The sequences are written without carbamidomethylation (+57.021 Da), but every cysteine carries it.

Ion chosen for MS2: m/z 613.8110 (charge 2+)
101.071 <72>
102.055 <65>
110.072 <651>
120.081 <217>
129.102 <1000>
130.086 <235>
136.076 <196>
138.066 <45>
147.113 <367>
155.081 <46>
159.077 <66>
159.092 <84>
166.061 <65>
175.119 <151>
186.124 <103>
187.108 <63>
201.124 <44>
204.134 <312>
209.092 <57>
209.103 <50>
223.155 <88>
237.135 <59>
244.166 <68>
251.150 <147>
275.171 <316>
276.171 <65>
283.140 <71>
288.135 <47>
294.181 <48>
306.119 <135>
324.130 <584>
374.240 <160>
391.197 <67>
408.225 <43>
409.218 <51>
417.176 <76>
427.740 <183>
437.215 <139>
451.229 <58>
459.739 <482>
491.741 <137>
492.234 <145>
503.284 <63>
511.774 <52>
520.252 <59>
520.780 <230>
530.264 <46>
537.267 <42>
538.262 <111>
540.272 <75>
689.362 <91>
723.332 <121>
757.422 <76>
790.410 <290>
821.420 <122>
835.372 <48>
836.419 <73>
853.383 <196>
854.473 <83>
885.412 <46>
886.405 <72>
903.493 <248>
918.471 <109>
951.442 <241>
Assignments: {"E immonium": 102.06, "H immonium": 110.07, "y1-H2O": 129.10, "y1-NH3": 130.09, "y1": 147.11, "a2": 159.08, "W immonium": 159.09, "y2-H2O": 186.12, "y2-NH3": 187.11, "y2": 204.13, "internal AH": 209.10, "internal HL-CO": 223.16, "internal HL": 251.15, "y3": 275.17, "internal TW": 288.14, "b3-H2O": 306.12, "b3": 324.13, "y4": 374.24, "a4": 409.22, "internal TWE": 417.18, "b4": 437.22, "y5": 503.28, "y9-H2O++": 511.77, "b5-H2O": 520.25, "y9++": 520.78, "internal LTWE": 530.26, "b5": 538.26, "y6": 689.36, "y7": 790.41, "b7-H2O": 835.37, "b7": 853.38, "y8": 903.49}
Peptide call: DAHLTWEVAGK
Estimated confidence: very high, 99%
Mods: none
Calculated monoisotopic mass: 1225.6091 Da
Share of listed intensity explained: 65%
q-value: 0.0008
Residues whose order the peaks leave open: D1-A2

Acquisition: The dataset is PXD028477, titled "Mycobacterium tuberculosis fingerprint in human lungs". Species listed for the study: Homo sapiens and Mycobacterium tuberculosis H37Rv. The sample: material: exhaled breath condensate; extract: total protein, trypsin digest. The digestion used trypsin. Instrument | Q Exactive HF-X.